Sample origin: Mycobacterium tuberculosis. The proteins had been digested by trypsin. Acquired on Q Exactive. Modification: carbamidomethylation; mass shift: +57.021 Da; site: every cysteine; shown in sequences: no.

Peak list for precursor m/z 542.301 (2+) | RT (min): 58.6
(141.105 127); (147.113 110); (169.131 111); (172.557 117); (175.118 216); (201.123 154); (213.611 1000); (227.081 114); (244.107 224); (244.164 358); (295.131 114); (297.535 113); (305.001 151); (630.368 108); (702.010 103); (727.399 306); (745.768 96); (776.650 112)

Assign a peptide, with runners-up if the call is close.
WGLPVDQLR (0.99)

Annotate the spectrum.
y1 (175.118), b2 (244.107), y5 (630.368), y6 (727.399)

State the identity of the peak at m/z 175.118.
m/z 175.118 is y1: the last residue (R), charge 1+.